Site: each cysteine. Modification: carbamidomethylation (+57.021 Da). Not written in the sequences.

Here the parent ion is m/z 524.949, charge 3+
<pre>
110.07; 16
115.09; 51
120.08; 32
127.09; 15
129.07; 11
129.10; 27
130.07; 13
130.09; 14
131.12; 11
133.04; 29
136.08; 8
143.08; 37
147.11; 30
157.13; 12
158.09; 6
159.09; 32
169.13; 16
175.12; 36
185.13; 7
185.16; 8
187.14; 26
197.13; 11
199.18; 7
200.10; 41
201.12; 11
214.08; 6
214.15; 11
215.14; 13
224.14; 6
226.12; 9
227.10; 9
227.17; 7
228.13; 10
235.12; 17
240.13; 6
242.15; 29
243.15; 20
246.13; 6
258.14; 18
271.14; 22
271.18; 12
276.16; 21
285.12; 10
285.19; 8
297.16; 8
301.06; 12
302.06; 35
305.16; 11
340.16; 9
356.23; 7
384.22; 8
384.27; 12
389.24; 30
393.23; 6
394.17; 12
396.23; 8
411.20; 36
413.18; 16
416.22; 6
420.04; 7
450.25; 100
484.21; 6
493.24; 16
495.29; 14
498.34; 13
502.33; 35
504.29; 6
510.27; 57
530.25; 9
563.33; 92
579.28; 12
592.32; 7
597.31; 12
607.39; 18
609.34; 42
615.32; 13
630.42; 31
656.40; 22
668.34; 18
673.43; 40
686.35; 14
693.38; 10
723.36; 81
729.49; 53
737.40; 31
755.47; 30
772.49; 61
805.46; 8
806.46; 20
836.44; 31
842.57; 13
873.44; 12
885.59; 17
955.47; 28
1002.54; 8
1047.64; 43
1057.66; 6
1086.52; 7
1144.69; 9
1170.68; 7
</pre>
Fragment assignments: y1 175.12, y3 393.23, y4 450.25, y5 563.33, y6 723.36, y7 836.44, b3 340.16, b4 411.20, b5 510.27, b6 609.34, b7 737.40, y1-17 158.09, y2-17 305.16, b4-17 394.17, b5-17 493.24, internal-LGA 242.15, internal-PQA 297.16, internal-PQAV 396.23, imm(F) 120.08, imm(C(cam)) 133.04
Ranking: {"NPQAVVQLCLGAFR": "99%"}
PTMs: only the fixed ones; Molecular formula: C69H113N21O19S; Calculated mass: 1571.8242 Da; Matched intensity: 33%; Bond coverage: 10 of 13; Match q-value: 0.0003

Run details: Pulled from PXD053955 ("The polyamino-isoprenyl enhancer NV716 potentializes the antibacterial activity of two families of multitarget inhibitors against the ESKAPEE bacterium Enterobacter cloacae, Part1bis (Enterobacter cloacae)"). The sample derives from Enterobacter cloacae. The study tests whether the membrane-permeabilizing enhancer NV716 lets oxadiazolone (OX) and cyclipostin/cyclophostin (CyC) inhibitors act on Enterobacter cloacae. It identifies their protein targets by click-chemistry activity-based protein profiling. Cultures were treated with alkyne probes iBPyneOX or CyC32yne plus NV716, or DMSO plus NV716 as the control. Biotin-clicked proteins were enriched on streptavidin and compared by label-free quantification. Sample conditions: strain: ATCC 23355; material: cell lysate; extract: streptavidin enrichment of click-labelled proteins. Proteins were digested with trypsin. Mass spectrometer: Q Exactive Plus. Processing: isotope clusters collapsed and converted to charge 1; other peaks left as measured.